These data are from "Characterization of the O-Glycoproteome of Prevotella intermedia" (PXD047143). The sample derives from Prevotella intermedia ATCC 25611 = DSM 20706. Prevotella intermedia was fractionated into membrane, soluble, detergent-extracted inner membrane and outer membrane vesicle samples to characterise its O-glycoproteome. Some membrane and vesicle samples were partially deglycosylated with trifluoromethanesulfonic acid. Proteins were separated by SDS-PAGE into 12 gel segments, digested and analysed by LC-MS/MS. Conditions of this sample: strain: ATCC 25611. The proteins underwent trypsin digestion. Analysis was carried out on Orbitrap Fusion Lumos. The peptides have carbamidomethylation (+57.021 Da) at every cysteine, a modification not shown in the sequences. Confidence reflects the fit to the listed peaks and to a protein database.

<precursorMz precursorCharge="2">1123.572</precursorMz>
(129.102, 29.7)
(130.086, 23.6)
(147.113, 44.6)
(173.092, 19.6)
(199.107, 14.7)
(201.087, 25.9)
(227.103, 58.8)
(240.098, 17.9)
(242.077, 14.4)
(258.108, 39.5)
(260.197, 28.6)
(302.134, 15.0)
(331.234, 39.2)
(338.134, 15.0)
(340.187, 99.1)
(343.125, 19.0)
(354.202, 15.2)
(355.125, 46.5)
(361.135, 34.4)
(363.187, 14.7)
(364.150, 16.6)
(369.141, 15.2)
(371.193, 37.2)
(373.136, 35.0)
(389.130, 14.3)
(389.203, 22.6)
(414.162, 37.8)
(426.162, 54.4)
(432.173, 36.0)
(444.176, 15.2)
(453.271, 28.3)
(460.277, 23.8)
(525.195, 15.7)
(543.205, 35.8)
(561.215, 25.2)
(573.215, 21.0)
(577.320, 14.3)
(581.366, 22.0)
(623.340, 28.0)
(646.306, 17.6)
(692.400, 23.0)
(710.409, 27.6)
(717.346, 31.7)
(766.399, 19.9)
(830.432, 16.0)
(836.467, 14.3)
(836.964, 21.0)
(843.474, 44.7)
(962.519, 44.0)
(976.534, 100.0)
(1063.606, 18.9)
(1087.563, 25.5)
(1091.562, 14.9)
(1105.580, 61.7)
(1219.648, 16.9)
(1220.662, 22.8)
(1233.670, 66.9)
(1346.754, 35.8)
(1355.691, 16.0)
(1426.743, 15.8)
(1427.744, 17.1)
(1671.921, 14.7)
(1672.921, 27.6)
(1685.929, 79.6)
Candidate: GSDTAEPELIKEPLE(+14.02)YEAIK (85%)
Monoisotopic mass: 2245.1366 Da; Intensity explained: 65%; Backbone bonds with an ion: 13 of 19; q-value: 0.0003; Source protein: succinate dehydrogenase (sdhA, A0A0S3UKA6); Organism: Prevotella intermedia; Observed mass: 2245.129 Da
Annotated peaks:
* 147.113 = y1
* 260.197 = y2
* 331.234 = y3
* 460.277 = y4
* 623.340 = y5
* 766.399 = y6
* 976.534 = y8
* 1105.580 = y9
* 1233.670 = y10
* 1346.754 = y11
* 1685.929 = y14
* 843.474 = y14²⁺
* 361.135 = b4
* 432.173 = b5
* 561.215 = b6
* 129.102 = y1-H2O
* 130.086 = y1-NH3
* 1087.563 = y9-H2O
* 242.077 = b3-H2O
* 343.125 = b4-H2O
* 414.162 = b5-H2O
* 543.205 = b6-H2O
* 173.092 = internal TA
* 199.107 = internal EP-CO
* 201.087 = internal AE
* 227.103 = internal EP
* 302.134 = internal TAE
* 340.187 = internal PEL
* 354.202 = internal PLE(+14.02)
* 364.150 = internal YEA
* 453.271 = internal PELI
* 581.366 = internal PELIK
* 646.306 = internal PLE(+14.02)YE
* 710.409 = internal PELIKE
* 717.346 = internal PLE(+14.02)YEA